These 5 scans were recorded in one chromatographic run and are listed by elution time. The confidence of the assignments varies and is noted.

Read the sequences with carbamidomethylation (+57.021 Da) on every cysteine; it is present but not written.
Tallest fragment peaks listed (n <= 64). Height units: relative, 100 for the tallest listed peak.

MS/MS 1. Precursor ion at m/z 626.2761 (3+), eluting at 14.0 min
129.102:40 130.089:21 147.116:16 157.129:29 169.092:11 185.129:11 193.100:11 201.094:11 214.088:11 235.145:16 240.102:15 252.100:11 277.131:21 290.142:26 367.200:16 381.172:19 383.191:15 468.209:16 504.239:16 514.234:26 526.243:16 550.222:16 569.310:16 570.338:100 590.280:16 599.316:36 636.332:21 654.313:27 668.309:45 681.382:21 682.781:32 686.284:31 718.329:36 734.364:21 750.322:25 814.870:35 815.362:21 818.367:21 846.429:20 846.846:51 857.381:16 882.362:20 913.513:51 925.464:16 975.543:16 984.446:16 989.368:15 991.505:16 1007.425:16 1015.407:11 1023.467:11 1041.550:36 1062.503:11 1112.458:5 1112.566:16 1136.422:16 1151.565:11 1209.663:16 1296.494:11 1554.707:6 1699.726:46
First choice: LAEQAERYDDM(+15.99)ASSM(+15.99)K (0.80); else other (0.20)
Labelled peaks: y1-18 = 129.102, y1-17 = 130.089, b2 = 185.129, y4 = 468.209, y11(2+) = 682.781, y6 = 686.284, y14(2+) = 846.846, y15(2+) = 882.362, y9-64 = 1015.407, y15-64 = 1699.726

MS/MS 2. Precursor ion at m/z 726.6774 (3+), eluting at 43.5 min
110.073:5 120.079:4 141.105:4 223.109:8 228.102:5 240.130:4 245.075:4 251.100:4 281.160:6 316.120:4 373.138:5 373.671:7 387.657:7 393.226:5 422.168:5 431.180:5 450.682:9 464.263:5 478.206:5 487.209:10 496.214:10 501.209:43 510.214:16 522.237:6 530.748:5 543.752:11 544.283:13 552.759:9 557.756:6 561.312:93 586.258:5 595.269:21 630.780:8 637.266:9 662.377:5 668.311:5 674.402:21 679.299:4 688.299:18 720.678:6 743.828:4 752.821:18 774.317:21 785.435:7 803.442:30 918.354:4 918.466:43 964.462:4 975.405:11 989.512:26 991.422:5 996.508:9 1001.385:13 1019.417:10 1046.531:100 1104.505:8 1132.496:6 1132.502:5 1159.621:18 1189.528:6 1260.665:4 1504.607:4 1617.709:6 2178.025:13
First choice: SYDRDHSGTIGADELPAAFR (0.99)
Elemental formula: C93H140N28O33; Matched intensity: 85%; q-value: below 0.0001; Source protein: Calpain small subunit 1a (capns1a, A0A8C1R433); Protein's organism: Cyprinus carpio
Labelled peaks: imm(H) = 110.073, imm(F) = 120.079, a2 = 223.109, DE internal = 245.075, b2 = 251.100, y5(2+) = 281.160, GADE internal = 373.138, b6(2+) = 387.657, y3 = 393.226, b7-18(2+) = 422.168, b7(2+) = 431.180, b8-18(2+) = 450.682, y4 = 464.263, b9-18(2+) = 501.209, b9(2+) = 510.214, b4 = 522.237, y5-17 = 544.283, b10-18(2+) = 557.756, y5 = 561.312, b11-18(2+) = 586.258, b11(2+) = 595.269, b12(2+) = 630.780, b5 = 637.266, y6 = 674.402, b13-18(2+) = 679.299, b13(2+) = 688.299, parent-18(3+) = 720.678, b14-18(2+) = 743.828, b14(2+) = 752.821, b6 = 774.317, y7-18 = 785.435, y7 = 803.442, b8 = 918.354, y8 = 918.466, y18(2+) = 964.462, y9 = 989.512, a9 = 991.422, b9 = 1019.417, y10 = 1046.531, a10 = 1104.505, b10 = 1132.502, y11 = 1159.621, b11 = 1189.528, y12 = 1260.665, b14 = 1504.607, b15 = 1617.709, parent = 2178.025

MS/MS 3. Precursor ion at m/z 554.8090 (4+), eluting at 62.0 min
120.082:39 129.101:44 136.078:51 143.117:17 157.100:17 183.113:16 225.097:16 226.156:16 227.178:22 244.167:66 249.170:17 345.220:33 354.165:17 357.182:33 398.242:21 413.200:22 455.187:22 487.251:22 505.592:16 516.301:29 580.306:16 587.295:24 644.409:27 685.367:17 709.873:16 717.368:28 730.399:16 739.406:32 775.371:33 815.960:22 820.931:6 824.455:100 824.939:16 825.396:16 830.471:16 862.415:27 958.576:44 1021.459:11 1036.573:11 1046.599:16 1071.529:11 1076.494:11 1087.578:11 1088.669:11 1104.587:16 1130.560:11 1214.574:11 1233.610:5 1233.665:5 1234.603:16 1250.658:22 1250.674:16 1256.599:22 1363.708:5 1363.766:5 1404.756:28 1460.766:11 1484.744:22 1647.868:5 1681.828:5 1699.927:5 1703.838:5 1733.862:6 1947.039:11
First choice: LGVDALGLNIYEKEDKLTPK (0.90)
Elemental formula: C100H166N24O32; Matched intensity: 38%; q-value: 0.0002
Labelled peaks: y1-18 = 129.101, imm(Y) = 136.078, a2 = 143.117, y2-18 = 226.156, y2 = 244.167, y3 = 345.220, LGLN internal = 398.242, b13-17(2+) = 685.367, y12-18(2+) = 730.399, y12(2+) = 739.406, y14(2+) = 824.455, y7 = 830.471, y9 = 1087.578, y10 = 1250.658, y11 = 1363.766, y12-17 = 1460.766, y14 = 1647.868, y17 = 1947.039

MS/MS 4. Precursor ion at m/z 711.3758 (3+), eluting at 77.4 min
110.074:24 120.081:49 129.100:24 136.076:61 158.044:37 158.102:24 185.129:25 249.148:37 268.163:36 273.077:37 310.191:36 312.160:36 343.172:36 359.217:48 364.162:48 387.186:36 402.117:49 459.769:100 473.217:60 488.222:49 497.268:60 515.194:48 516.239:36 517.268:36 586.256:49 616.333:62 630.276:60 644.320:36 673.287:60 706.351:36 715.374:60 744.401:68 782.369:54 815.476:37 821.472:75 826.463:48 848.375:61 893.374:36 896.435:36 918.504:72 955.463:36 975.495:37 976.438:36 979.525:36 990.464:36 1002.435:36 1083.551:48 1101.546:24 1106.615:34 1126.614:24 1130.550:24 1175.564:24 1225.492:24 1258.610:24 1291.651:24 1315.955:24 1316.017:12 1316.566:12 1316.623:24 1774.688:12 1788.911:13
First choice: SGFDPSSGIPGVLPPGAVPPGAR (0.60); else other (0.40)
Labelled peaks: imm(F) = 120.081, y5(2+) = 249.148, y10(2+) = 459.769, y9 = 821.472, b9 = 848.375, y10 = 918.504, b11 = 1002.435

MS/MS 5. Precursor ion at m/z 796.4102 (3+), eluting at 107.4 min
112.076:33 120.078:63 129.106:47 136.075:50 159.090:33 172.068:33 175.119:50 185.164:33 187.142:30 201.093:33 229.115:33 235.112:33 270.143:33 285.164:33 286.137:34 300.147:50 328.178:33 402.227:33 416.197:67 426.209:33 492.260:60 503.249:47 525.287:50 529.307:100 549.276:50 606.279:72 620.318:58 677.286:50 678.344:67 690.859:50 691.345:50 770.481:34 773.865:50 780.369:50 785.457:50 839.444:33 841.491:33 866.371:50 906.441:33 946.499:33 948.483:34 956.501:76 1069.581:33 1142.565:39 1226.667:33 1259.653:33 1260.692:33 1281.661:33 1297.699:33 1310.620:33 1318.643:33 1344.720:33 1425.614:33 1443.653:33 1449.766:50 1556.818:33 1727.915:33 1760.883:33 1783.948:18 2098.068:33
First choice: DGSISSSM(+15.99)PVLDLIDAIQPGSIR (0.90)
Elemental formula: C101H171N27O37S; Matched intensity: 14%; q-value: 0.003
Labelled peaks: y1 = 175.119, y5 = 529.307, y8 = 841.491, y9 = 956.501, y10 = 1069.581, y12 = 1297.699, b13 = 1318.643

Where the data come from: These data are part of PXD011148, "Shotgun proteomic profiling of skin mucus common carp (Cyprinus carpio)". Species sampled: Cyprinus carpio. The study examines how common carp skin mucus proteins change after exposure to the ciliate parasite Ichthyophthirius multifiliis. Fish were exposed by cohabitation with naturally infected gourami, and their skin mucus was sampled at 1 and 9 days post-exposure, alongside non-exposed controls (3 fish per group). Mucus solubilized in urea/thiourea/CHAPS lysis buffer, sonicated; 1D SDS-PAGE, silver staining, in-gel trypsin digestion; nano-LC on a 25 cm PepMap C18 column, TripleTOF 5600+ with IDA library runs and SWATH quantification. Sample details: material: skin mucus; treatment: non-exposed control; group: non-exposed control. For digestion, trypsin was used. MS/MS acquired on TripleTOF 5600.